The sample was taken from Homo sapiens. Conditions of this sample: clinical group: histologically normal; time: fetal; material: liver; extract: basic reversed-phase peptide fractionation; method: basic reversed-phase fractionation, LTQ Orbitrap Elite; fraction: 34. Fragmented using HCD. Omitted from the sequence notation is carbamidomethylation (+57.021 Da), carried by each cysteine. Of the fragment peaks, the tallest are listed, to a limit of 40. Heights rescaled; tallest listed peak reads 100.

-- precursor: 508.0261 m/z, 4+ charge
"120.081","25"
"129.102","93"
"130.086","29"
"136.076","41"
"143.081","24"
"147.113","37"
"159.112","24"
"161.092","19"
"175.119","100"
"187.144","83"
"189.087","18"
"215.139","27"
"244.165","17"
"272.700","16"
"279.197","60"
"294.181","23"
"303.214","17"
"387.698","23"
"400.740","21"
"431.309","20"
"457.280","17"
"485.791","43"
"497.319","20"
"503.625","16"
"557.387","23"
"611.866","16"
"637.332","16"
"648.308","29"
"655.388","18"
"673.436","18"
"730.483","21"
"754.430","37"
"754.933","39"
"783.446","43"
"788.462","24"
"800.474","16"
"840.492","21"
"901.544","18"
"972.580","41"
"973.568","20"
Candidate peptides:
1) STM[Oxidation]SVGIDHLALDEIKKR, 0.99
Formula: C86H149N25O29S | Calculated monoisotopic mass: 2028.0674 Da | Mass error: +3.9 ppm | Explained intensity: 32% | Cleavages seen: 11 of 17 | Protein match: Glyoxylate reductase/hydroxypyruvate reductase (GRHPR, Q9UBQ7) | Residues: 79-96 | Organism: Homo sapiens | Precursor neutral mass: 2028.075 Da | Order not fixed by the main ion series: S1-T2, M3-V5, G6-D8, H9-L10
Fragment assignments: 161.092 [a2]; 175.119 [y1]; 189.087 [b2]; 272.700 [y4²⁺]; 303.214 [y2]; 431.309 [y3]; 611.866 [y10²⁺]; 673.436 [y5]; 754.430 [y13²⁺]; 754.933 [y13²⁺ iso1]; 788.462 [y6]; 901.544 [y7]; 972.580 [y8]